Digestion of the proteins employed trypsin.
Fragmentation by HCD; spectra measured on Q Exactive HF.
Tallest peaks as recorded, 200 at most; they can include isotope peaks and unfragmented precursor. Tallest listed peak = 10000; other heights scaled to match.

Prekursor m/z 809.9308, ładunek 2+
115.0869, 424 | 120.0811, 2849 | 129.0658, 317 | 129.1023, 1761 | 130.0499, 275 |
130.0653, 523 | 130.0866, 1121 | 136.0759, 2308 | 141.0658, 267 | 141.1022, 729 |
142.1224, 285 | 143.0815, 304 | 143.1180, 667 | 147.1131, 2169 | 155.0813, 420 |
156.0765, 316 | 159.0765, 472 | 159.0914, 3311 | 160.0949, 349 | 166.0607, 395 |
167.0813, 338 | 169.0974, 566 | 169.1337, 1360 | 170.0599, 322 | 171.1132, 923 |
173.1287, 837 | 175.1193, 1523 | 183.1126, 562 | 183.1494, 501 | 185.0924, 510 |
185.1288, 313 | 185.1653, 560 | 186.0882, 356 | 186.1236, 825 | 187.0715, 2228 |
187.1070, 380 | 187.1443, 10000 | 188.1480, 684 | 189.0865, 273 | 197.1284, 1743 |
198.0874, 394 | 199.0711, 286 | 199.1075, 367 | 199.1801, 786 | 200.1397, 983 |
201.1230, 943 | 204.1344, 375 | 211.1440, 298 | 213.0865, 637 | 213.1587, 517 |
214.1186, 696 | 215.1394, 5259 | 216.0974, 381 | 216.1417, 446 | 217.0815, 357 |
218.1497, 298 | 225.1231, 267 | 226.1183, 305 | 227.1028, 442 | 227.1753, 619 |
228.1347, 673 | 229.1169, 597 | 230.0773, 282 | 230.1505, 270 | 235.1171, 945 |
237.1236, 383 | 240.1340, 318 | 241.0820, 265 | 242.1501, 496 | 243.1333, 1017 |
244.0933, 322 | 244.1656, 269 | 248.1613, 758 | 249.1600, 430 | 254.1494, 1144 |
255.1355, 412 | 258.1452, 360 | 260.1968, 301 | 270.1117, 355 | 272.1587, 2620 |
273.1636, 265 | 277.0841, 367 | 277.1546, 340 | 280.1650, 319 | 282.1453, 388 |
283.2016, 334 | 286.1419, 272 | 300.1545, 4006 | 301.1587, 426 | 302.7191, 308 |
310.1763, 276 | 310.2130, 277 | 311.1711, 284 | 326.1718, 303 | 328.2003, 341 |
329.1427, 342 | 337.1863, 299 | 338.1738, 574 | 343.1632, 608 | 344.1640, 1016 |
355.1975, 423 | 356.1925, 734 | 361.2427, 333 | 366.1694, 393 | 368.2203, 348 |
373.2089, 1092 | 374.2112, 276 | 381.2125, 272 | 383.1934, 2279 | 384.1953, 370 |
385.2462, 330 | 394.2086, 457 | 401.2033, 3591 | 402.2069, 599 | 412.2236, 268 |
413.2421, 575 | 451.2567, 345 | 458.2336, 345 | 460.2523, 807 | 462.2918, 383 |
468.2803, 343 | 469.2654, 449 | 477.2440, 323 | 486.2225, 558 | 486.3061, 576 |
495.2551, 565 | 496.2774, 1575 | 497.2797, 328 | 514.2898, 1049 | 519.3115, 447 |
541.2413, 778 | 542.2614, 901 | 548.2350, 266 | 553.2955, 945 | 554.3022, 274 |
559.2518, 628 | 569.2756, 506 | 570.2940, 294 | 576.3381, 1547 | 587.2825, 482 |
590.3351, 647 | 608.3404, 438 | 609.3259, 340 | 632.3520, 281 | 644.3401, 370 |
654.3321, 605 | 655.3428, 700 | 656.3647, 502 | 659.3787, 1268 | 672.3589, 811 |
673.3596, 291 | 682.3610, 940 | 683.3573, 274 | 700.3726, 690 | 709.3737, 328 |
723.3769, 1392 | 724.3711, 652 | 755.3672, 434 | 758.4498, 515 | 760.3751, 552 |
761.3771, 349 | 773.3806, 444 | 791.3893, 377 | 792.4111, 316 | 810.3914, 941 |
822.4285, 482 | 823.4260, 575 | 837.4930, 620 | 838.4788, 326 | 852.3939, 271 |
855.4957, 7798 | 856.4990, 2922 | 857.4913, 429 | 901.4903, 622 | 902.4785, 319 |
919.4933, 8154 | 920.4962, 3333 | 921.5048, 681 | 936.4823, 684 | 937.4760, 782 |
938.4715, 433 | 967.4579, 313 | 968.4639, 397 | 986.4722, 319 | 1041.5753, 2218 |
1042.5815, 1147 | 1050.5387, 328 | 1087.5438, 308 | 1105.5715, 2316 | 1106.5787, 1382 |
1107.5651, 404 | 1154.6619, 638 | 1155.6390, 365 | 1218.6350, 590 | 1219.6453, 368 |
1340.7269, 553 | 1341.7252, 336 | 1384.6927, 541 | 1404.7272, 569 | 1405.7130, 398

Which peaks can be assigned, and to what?
147.1131 y1
248.1613 y2
361.2427 y3
462.2918 y4
519.3115 y5
576.3381 y6
723.3769 y7
822.4285 y8
919.4933 y9
460.2523 y9^2
1105.5715 y10
553.2955 y10^2
1218.6350 y11
1404.7272 y13
215.1394 b2
272.1587 b3
401.2033 b4
514.2898 b5
700.3726 b6
129.1023 y1-H2O
130.0866 y1-NH3
230.1505 y2-H2O
855.4957 y9-CH4SO
901.4903 y9-H2O
902.4785 y9-NH3
1041.5753 y10-CH4SO
1087.5438 y10-H2O
1154.6619 y11-CH4SO
1340.7269 y13-CH4SO
197.1284 b2-H2O
254.1494 b3-H2O
383.1934 b4-H2O
496.2774 b5-H2O
682.3610 b6-H2O
187.1443 a2
244.1656 a3
373.2089 a4
141.0658 GT-H2O internal
143.1180 LG-CO internal
159.0765 GT internal
171.1132 LG internal
187.0715 GE internal
198.0874 GGT-H2O internal
216.0974 GGT internal
225.1231 EL-H2O internal
243.1333 EL internal
282.1453 LGE-H2O internal
300.1545 LGE internal
344.1640 PVM(ox) internal
413.2421 LGEL internal
559.2518 PVM(ox)GGT internal
159.0914 immonium W
160.0949 immonium W M+1
188.1480 a2 M+1
216.1417 b2 M+1
273.1636 b3 M+1
301.1587 LGE internal M+1
374.2112 a4 M+1
384.1953 b4-H2O M+1
402.2069 b4 M+1
497.2797 b5-H2O M+1
856.4990 y9-CH4SO M+1
920.4962 y9 M+1
921.5048 y9 M+2
1042.5815 y10-CH4SO M+1
1106.5787 y10 M+1
1219.6453 y11 M+1
1341.7252 y13-CH4SO M+1

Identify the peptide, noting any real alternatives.
* TLGELWPVM(ox)GGTLTK | 0.99

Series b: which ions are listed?
b2, b3, b4, b5 and b6.

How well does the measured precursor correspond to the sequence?
Error in ppm: +2.1 (calculated m/z 809.9291).

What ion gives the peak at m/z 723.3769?
The peak at m/z 723.3769 is the ion y7, which here means the last 7 residues (MGGTLTK), charge 1+.